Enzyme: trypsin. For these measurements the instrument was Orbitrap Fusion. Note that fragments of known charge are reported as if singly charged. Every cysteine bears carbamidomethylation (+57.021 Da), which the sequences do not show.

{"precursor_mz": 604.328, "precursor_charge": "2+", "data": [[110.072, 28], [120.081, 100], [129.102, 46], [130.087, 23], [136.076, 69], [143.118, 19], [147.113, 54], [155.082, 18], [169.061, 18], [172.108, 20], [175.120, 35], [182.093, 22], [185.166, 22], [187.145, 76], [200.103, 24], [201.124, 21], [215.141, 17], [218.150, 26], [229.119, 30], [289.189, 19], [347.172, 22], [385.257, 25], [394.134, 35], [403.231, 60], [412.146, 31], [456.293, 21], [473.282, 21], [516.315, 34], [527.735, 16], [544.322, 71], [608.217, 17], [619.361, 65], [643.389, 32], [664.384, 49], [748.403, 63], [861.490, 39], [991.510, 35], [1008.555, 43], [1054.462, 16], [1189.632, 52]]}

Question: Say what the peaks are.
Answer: 175.120 is y1 +R; 385.257 is y3 +PL; 456.293 is y4 +A; 619.361 is y5 +Y; 748.403 is y6 +E; 861.490 is y7 +L; 1008.555 is y8 +F; 200.103 is b2 +QA; 347.172 is b3 +F; 182.093 is b2-H2O; 172.108 is a2; 120.081 is imm. F; 136.076 is imm. Y

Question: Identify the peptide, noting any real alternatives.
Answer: QAFLEYAPLR 99%

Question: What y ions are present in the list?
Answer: y1, y3, y4, y5, y6, y7 and y8.

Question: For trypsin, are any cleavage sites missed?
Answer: Missed sites: 0.

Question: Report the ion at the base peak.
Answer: The peak at m/z 120.081 is assigned to imm. F, which represents the immonium ion of phenylalanine.

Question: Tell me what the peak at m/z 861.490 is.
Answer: Assignment for m/z 861.490: y7, i.e. the last 7 residues (LEYAPLR), charge 1+.